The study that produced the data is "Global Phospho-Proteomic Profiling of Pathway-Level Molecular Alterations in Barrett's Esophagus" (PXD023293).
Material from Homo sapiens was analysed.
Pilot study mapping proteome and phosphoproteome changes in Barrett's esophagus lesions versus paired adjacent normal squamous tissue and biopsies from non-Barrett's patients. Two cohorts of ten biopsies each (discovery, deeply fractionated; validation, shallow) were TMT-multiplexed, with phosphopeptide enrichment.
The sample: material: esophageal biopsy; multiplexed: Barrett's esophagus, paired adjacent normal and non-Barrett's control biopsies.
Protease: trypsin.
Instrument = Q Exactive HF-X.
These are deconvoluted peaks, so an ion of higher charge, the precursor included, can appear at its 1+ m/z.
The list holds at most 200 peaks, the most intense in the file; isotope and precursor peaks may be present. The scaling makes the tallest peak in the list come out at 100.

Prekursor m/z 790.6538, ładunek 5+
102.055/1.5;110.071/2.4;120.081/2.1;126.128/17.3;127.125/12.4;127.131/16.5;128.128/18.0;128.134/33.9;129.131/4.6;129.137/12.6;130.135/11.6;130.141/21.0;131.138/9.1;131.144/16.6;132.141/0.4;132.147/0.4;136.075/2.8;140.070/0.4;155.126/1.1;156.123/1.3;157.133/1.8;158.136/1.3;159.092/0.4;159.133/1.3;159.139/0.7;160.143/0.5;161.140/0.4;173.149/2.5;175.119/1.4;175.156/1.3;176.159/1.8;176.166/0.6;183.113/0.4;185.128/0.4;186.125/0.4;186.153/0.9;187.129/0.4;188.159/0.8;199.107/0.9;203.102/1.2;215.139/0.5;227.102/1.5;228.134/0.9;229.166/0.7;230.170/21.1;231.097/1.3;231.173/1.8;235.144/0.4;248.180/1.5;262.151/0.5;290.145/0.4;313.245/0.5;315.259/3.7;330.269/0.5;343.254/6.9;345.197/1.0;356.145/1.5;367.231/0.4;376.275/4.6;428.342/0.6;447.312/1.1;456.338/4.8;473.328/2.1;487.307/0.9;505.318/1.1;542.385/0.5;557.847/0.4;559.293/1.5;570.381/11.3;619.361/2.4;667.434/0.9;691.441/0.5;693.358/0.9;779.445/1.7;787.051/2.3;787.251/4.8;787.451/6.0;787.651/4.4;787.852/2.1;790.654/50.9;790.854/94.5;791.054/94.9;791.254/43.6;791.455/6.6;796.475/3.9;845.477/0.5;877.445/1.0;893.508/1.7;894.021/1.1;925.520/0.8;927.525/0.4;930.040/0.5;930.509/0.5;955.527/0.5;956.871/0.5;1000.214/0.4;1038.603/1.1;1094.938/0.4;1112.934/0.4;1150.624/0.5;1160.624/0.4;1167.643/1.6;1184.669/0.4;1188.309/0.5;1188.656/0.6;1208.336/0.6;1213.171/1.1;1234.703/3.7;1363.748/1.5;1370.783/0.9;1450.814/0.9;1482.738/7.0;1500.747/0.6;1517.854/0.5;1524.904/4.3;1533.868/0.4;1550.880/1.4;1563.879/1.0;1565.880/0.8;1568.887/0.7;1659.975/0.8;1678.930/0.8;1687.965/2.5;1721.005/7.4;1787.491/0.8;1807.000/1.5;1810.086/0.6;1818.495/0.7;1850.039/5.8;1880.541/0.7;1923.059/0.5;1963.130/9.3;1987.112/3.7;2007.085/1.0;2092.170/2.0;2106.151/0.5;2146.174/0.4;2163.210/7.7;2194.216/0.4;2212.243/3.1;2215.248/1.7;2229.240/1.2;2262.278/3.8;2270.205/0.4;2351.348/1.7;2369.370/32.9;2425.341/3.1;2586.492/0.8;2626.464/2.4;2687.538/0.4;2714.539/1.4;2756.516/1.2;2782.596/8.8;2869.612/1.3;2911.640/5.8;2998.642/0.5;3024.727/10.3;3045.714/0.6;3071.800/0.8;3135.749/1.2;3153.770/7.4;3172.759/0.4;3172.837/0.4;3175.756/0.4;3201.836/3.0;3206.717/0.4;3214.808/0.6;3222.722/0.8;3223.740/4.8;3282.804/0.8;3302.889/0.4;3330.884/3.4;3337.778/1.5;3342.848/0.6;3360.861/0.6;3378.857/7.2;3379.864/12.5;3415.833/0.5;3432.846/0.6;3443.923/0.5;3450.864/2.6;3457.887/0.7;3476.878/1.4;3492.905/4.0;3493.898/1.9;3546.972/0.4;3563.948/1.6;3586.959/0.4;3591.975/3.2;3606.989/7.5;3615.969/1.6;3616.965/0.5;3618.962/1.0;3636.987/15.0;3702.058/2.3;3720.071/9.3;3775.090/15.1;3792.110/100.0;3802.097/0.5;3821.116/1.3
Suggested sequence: (tmt)-ILNPEEIEK(tmt)YVAEIEK(tmt)EK(tmt)EENEK(tmt)
Estimated confidence: firm
PTMs: a TMT 6/10/11-plex tag on the N-terminus, a TMT 6/10/11-plex tag on K9, a TMT 6/10/11-plex tag on K16, a TMT 6/10/11-plex tag on K18 and a TMT 6/10/11-plex tag on K23; Calculated mass: 3948.2321 Da; Cleavages seen: 22 of 22; Protein match: Proteasome subunit alpha type-7 (PSMA7, O14818); Position in protein: 219-241; Taxon: Homo sapiens; Order not fixed by the main ion series: none
Labelled peaks:
- 376.275: y1
- 505.318: y2
- 619.361: y3
- 877.445: y5
- 1234.703: y6
- 1363.748: y7
- 1721.005: y8
- 1850.039: y9
- 1963.130: y10
- 2092.170: y11
- 2163.210: y12
- 2262.278: y13
- 2425.341: y14
- 1213.171: y14++
- 2782.596: y15
- 2911.640: y16
- 3024.727: y17
- 3153.770: y18
- 3282.804: y19
- 1094.938: y19+++
- 3606.989: y22
- 343.254: b1
- 456.338: b2
- 570.381: b3
- 667.434: b4
- 796.475: b5
- 925.520: b6
- 1038.603: b7
- 1167.643: b8
- 1524.904: b9
- 1687.965: b10
- 894.021: b11++
- 1987.112: b13
- 2229.240: b15
- 2586.492: b16
- 3201.836: b19
- 3330.884: b20
- 1787.491: b22++
- 487.307: y2-H2O
- 2146.174: y12-NH3
- 3135.749: y18-H2O
- 1568.887: y18-NH3++
- 3476.878: y21-NH3
- 779.445: b5-NH3
- 1150.624: b8-NH3
- 315.259: a1
- 428.342: a2
- 542.385: a3
- 1659.975: a10
- 3302.889: a20
- 787.051: p-H2O^5
- 787.251: p-NH3^5
- 790.654: p^5
- 356.145: int. PEE
- 955.527: int. PEEIEK(tmt)
- 102.055: imm(E)
- 136.075: imm(Y)
- 230.170: cleaved tag
- 126.128: tag reporter
- 127.125: tag reporter
- 127.131: tag reporter
- 128.128: tag reporter
- 128.134: tag reporter
- 129.131: tag reporter
- 129.137: tag reporter
- 130.135: tag reporter
- 130.141: tag reporter
- 131.138: tag reporter
- 131.144: tag reporter
- 132.141: tag reporter isotope
- 132.147: tag reporter isotope
- 231.173: cleaved tag isotope
- 787.451: p-NH3^5 isotope
- 787.651: p-NH3^5 2nd isotope
- 787.852: p-NH3^5 3rd isotope
- 790.854: p^5 isotope
- 791.054: p^5 2nd isotope
- 791.254: p^5 3rd isotope